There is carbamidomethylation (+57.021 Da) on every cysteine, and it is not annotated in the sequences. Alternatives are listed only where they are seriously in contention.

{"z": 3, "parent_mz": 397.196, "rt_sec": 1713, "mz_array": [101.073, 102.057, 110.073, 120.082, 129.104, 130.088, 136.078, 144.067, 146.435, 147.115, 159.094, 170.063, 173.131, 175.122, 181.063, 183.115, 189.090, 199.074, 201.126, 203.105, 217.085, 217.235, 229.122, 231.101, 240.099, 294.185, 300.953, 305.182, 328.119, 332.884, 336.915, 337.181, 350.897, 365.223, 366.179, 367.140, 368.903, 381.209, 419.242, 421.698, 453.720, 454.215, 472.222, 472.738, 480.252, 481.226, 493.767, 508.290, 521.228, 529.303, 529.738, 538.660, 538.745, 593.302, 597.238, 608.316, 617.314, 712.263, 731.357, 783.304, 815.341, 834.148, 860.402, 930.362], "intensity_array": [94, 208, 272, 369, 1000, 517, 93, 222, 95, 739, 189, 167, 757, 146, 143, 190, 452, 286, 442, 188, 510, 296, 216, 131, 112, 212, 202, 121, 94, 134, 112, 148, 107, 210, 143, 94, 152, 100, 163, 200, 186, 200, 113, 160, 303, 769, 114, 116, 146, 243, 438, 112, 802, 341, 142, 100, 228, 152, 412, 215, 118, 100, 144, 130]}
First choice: IDTENHDAFK (high, 90%)
PTMs: none
Theoretical neutral mass: 1188.5411 Da
Matched intensity: 61%
Bond coverage: 9 of 9
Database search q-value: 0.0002
From protein: tRNA uridine(34) hydroxylase (trhO, A0A2R8A1M9)
Residues: 77-86
Measured neutral mass: 1188.566 Da
Residues whose order the peaks leave open: none
Annotation:
129.104  y1-H2O
538.745  y9 2+
481.226  y8 2+
147.115  y1
130.088  y1-NH3
217.085  int. DT
189.090  int. DT-CO
201.126  a2
529.738  y9-H2O 2+
731.357  y6
120.082  imm. F
480.252  y4
199.074  int. DT-H2O
110.073  imm. H
617.314  y5
229.122  b2
294.185  y2
365.223  y3
102.057  imm. E
421.698  y7-H2O 2+
183.115  y3 2+
203.105  int. TE-CO
860.402  y7
366.179  y6 2+
231.101  int. TE
472.222  y8-H2O 2+
367.140  int. NHD

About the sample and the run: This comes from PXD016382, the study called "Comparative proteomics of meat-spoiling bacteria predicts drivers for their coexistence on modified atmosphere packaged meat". Experimental condition: material: bacterial cells; medium: meat simulation medium; time: exponential growth phase. Digestion was done with trypsin. Acquired on Q Exactive HF-X with HCD.